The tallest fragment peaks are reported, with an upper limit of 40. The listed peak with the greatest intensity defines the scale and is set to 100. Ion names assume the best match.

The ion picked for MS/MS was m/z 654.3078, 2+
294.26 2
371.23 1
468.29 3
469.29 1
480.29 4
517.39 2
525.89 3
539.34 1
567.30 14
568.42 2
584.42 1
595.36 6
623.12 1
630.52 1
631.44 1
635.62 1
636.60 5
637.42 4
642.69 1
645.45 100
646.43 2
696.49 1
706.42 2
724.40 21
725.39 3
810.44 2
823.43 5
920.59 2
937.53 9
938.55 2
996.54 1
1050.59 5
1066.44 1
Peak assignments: precursor-H2O^2 = 645.45; y6 = 724.40; b5-NH3 = 567.30; y8 = 937.53; y5 = 595.36; y7 = 823.43; y9 = 1050.59; y4 = 480.29; y9^2 = 525.89; b4-NH3 = 468.29; y6 isotope = 725.39; y2 = 294.26; y6-H2O = 706.42; y8 isotope = 938.55; y8-NH3 = 920.59; b5-NH3 isotope = 568.42; b7-H2O = 810.44; b9-H2O = 996.54; b4-NH3 isotope = 469.29; b5 = 584.42
Likeliest peptide: QEINVEN(deam)GEFK, probability 0.98
Theoretical neutral mass: 1306.6041 Da
Precursor mass error: -2.3 ppm
Intensity explained: 89%
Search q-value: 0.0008
Protein's organism: Butyrivibrio fibrisolvens
Residues the ladder does not order: Q1-E2, G8-E9, F10-K11

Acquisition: Synthetic consortia of gut-derived bacteria were grown as single cultures, pairwise cultures and four-member communities in YCFA medium with wheat straw fiber or fructose as the carbon source. Proteomes of cell pellets and supernatants were profiled to test how community partners, versus carbon source, shape each species' protein abundance and functional overlap. Recorded for this sample: medium: YCFA medium. The enzyme used for digestion was trypsin. Fragmentation | CID. Expect fragment mass errors of up to 0.5 m/z.